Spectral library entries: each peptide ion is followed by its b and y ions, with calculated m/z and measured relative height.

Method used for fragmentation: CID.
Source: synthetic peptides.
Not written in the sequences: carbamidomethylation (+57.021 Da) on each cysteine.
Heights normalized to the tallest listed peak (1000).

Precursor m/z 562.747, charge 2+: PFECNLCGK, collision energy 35
880.365 1000 y7
751.323 420 y6
1027.434 320 y8
245.128 230 b2
364.165 180 y3
374.171 140 b3
514.220 120 y8++
591.292 100 y5
761.329 90 b6
477.249 80 y4
534.202 80 b4
204.134 70 y2
921.359 60 b7
978.381 30 b8
648.245 20 b5
440.686 10 y7++

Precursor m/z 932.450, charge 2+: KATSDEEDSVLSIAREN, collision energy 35
866.423 1000 b16++
876.358 750 b8
801.902 653 b15++
802.442 514 y7
901.510 361 y8
689.358 333 y6
868.403 306 y16++
782.360 292 y14++
988.542 264 y9
1175.543 236 b11
489.242 222 y4
832.884 194 y15++
1062.459 181 b10
1103.569 181 y10
1375.659 153 b13
602.326 139 y5
503.246 125 b5
723.852 125 b14++
1232.612 125 y11
1361.654 125 y12
688.333 97 b13++
963.390 97 b9
1262.575 97 b12
418.204 83 y3
616.810 83 y11++
1446.696 83 b14
761.331 69 b7
1476.681 69 y13
438.683 56 b8++
631.791 56 b12++
1602.797 56 b15
1664.761 56 y15
1735.798 56 y16
451.259 42 y8++
632.289 42 b6
681.331 42 y12++
1563.713 42 y14
301.187 28 b3
388.219 28 b4
482.199 28 b9++
494.775 28 y9++
552.288 28 y10++
588.275 28 b11++
738.844 28 y13++

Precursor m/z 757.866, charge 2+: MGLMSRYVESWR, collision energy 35
1067.501 1000 b9
448.230 750 y3
839.405 440 y6
676.341 340 y5
1154.533 240 b10
938.459 220 b8
577.273 200 y4
1340.613 190 b11
302.153 140 b3
670.810 80 b11++
361.198 50 y2
692.346 50 y11++
607.293 40 y9++
498.257 30 y7++
541.773 30 y8++
433.194 20 b4
534.254 20 b9++
1082.538 20 y8

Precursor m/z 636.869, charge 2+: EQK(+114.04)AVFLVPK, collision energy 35
244.166 1000 y2
571.283 780 b4
603.386 740 y5
773.492 500 y7
508.319 330 y8++
1029.573 330 b8
343.234 320 y3
702.455 300 y6
456.318 160 y4
1015.630 140 y8
500.246 110 b3
563.816 80 b9++
572.348 80 y9++
930.504 60 b7
670.352 40 b5
258.108 30 b2
515.290 20 b8++
817.420 20 b6
1126.625 20 b9
1143.688 20 y9
387.250 10 y7++
409.214 10 b6++
465.756 10 b7++